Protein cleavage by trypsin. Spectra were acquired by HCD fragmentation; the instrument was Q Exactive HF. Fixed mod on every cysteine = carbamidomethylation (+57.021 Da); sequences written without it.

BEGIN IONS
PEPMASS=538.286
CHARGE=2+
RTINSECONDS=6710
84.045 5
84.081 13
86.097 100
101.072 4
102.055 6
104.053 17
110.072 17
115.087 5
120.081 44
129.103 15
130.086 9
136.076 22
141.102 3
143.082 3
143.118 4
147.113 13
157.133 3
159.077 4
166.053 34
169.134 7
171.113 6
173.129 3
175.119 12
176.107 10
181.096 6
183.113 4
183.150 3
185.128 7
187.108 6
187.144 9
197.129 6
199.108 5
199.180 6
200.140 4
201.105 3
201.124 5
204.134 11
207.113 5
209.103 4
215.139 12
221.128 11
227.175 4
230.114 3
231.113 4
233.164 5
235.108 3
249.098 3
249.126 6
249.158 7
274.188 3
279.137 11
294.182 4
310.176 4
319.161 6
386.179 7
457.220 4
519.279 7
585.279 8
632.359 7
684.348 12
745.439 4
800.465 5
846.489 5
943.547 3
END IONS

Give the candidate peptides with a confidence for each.
- TFHAQVIIM[Oxidation], probability 99%

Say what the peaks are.
mz,ion
86.097,imm. L/I
120.081,imm. F
166.053,y1
110.072,imm. H
104.053,imm. M
215.139,y2-CH4SO
684.348,b6
279.137,y2
221.128,a2
585.279,b5
386.179,b3
199.180,internal-II-CO
249.126,b2
102.055,y1-CH4SO
84.045,imm. Q-NH3
101.072,imm. Q
209.103,internal-HA
457.220,b4
227.175,internal-II
231.113,b2-H2O

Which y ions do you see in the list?
y1 and y2.